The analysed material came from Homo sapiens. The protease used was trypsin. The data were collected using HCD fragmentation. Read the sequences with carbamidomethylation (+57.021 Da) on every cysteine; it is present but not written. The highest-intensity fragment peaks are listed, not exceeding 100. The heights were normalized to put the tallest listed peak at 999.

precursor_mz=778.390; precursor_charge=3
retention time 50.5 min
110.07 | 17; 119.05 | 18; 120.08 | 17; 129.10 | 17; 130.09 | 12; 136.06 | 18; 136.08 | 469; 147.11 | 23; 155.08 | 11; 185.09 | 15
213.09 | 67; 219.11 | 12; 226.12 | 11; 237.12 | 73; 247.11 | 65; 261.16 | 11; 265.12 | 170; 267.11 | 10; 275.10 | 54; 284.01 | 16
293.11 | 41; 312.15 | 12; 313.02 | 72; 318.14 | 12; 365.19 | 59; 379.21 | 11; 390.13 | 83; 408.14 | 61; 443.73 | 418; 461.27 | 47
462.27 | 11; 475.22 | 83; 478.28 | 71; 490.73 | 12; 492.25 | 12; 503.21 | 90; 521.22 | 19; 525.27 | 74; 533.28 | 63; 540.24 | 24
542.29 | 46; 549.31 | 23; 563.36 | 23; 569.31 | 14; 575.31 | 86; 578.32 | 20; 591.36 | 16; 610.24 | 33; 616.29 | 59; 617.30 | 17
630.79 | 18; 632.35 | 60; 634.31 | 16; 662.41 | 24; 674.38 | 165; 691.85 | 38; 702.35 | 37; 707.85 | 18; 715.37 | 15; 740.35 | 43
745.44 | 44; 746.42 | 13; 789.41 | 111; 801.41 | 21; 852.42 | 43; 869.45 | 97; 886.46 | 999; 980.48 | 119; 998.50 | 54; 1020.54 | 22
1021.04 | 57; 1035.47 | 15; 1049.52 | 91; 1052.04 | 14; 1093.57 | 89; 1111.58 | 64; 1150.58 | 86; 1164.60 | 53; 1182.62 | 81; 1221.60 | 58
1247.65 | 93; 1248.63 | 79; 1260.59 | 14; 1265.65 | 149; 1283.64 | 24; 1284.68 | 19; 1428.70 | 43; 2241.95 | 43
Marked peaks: 147.11: y_1 +K | 461.27: y_4 +NSI | 575.31: y_5 +N | 674.38: y_6 +V | 789.41: y_7 +D | 886.46: y_8 +P | 443.73: y_8++ | 1049.52: y_9 +Y | 525.27: y_9++ | 1150.58: y_10 +T | 1221.60: y_11 +A | 1020.54: y_18++ | 293.11: b_2 +EY | 408.14: b_3 +D | 521.22: b_4 +L | 634.31: b_5 +I | 998.50: b_8 +VHQ | 1111.58: b_9 +L | 1182.62: b_10 +A | 1283.64: b_11 +T | 129.10: y_1-H2O | 130.09: y_1-NH3 | 869.45: y_8-NH3 | 275.10: b_2-H2O | 390.13: b_3-H2O | 503.21: b_4-H2O | 616.29: b_5-H2O | 715.37: b_6-H2O | 852.42: b_7-H2O | 980.48: b_8-H2O | 1093.57: b_9-H2O | 1164.60: b_10-H2O | 1265.65: b_11-H2O | 1428.70: b_12-H2O | 265.12: a_2 | 185.09: int(PD-CO) | 213.09: int(PD) | 312.15: int(PDV) | 365.19: int(VHQ) | 379.21: int(HQL) | 475.22: int(YPDV) | 478.28: int(IVHQ) | 540.24: int(PDVNN) | 110.07: imm(H) | 136.08: imm(Y) | 1021.04: y_18++ iso1
Shortlist:
1. EYDLIVHQLATYPDVNNSIK via the M+1 peak | probable
Molecular formula: C105H162N26O34
Theoretical neutral mass: 2331.1747 Da
Bonds covered: 14 of 19
Source protein: Vacuolar protein sorting-associated protein 26A (VPS26A, O75436)
Residues: 146-165
Residues whose order the peaks leave open: E1-Y2, V6-Q8, N17-I19